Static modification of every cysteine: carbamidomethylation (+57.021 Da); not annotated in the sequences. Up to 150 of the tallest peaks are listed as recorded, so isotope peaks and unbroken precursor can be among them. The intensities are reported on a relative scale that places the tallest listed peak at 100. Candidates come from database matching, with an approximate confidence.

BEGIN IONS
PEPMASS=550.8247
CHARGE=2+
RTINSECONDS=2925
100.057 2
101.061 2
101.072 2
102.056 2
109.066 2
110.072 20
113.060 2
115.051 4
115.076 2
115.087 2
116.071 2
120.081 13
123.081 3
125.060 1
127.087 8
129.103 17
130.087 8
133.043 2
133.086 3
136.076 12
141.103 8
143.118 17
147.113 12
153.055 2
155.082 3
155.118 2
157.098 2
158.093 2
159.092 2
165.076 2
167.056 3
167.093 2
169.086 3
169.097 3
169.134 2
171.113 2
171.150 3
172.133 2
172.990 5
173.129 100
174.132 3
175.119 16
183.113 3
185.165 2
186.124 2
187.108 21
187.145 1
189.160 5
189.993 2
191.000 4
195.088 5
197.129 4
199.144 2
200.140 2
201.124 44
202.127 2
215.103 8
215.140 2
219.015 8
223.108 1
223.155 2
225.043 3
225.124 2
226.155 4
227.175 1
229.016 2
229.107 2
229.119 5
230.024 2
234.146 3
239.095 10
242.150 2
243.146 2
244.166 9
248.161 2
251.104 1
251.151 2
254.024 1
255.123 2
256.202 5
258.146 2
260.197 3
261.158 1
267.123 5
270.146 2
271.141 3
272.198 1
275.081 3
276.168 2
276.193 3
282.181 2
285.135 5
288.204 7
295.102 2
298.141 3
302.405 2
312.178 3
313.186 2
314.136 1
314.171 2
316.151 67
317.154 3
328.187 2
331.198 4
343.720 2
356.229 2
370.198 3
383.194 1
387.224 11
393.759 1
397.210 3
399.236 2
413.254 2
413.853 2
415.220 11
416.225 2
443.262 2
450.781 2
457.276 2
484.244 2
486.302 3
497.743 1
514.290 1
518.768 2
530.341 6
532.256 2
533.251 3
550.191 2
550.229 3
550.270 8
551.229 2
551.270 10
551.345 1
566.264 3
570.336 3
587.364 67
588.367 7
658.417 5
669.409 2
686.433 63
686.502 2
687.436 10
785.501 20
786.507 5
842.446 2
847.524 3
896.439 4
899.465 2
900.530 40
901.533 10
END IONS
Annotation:
| m/z | ion |
|---|---|
| 129.103 | internal VG-28 |
| 157.098 | internal VG |
| 158.093 | y1-17 |
| 171.150 | internal VV-28 |
| 173.129 | a2 |
| 174.132 | a2+i |
| 175.119 | y1 |
| 183.113 | b2-18 |
| 187.108 | internal DV-28 |
| 199.144 | internal VV |
| 201.124 | b2 |
| 202.127 | b2+i |
| 215.103 | internal DV |
| 229.119 | internal LD |
| 288.204 | y2 |
| 298.141 | b3-18 |
| 314.171 | internal DVV |
| 316.151 | b3 |
| 317.154 | b3+i |
| 328.187 | internal LDV |
| 343.720 | y5^2 |
| 356.229 | internal K[+114.0429]I |
| 387.224 | a4 |
| 397.210 | b4-18 |
| 399.236 | internal VGK[+114.0429] |
| 413.254 | internal GK[+114.0429]I |
| 415.220 | b4 |
| 416.225 | b4+i |
| 514.290 | b5 |
| 530.341 | y3 |
| 570.336 | y4-17 |
| 587.364 | y4 |
| 588.367 | y4+i |
| 669.409 | y5-17 |
| 686.433 | y5 |
| 687.436 | y5+i |
| 785.501 | y6 |
| 786.507 | y6+i |
| 900.530 | y7 |
| 901.533 | y7+i |
ID: SLDVVGK[+114.0429]IR
Confidence: 0.99
Alternatives: none
PTMs: a diglycine remnant of ubiquitin on K7 | Formula: C47H85N15O15 | Monoisotopic mass: 1099.6350 Da | Precursor error: -0.1 ppm | Cleavages seen: 7 of 8 | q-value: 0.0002 | Protein's organism: Homo sapiens | Order not fixed by the main ion series: S1-L2

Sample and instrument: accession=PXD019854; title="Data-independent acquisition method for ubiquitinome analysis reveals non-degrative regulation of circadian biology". Sampled organism(s): Homo sapiens. Conditions of this sample: strain: U2OS; material: cells; treatment: MG132 (proteasome inhibitor); dose: 10 µM; time: 4 h; medium: DMEM with 10% fetal bovine serum; extract: diGly (K-ε-GG) antibody enrichment; fraction: pool P1. enzyme=trypsin. For these measurements the instrument was Q Exactive and fragmentation was done by HCD.